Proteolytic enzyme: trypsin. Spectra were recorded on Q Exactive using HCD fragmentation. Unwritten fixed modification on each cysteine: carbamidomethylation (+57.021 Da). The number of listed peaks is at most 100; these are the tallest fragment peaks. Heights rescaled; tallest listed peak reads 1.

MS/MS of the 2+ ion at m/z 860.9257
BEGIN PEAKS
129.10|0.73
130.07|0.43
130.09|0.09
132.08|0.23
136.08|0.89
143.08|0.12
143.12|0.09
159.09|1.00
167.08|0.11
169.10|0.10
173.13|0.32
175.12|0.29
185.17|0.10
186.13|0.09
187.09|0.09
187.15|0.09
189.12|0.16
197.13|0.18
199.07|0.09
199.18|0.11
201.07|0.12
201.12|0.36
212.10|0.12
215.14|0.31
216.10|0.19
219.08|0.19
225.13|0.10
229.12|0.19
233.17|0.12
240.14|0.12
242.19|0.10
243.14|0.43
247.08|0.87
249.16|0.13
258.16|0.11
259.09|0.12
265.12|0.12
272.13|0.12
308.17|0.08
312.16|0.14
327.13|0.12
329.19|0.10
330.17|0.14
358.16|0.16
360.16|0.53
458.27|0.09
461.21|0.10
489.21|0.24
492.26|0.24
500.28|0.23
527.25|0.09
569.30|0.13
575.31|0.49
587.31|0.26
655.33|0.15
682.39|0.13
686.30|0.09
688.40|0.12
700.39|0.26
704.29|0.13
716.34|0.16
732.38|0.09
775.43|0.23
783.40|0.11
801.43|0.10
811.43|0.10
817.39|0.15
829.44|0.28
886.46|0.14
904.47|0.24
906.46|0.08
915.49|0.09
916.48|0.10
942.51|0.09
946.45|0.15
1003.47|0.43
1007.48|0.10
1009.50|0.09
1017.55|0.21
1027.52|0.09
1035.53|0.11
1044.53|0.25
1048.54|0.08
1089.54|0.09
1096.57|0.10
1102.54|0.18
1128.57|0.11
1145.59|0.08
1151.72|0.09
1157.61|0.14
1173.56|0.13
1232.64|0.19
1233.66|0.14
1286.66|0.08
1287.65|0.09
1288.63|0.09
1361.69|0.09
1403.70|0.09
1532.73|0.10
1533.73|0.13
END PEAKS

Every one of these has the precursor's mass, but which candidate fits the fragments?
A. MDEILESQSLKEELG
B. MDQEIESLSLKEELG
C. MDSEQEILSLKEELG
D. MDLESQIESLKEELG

Answer: D
For the b and y ions, the match counts are 8 for A, 6 for B, 6 for C and 15 for D.

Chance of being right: 99%
Fragment matches:
189.12 → y2+
575.31 → y5+
688.40 → y6+
775.43 → y7+
904.47 → y8+
1017.55 → y9+
1145.59 → y10+
1232.64 → y11+
1361.69 → y12+
247.08 → b2+
360.16 → b3+
489.21 → b4+
704.29 → b6+
817.39 → b7+
1403.70 → b12+
1532.73 → b13+
886.46 → y8-H2O+
500.28 → y9-H2O++
1128.57 → y10-NH3+
686.30 → b6-H2O+
219.08 → a2+
461.21 → a4+
312.16 → int LES-H2O
329.19 → int SQI
330.17 → int LES
358.16 → int DLE
1533.73 → b13+ isotope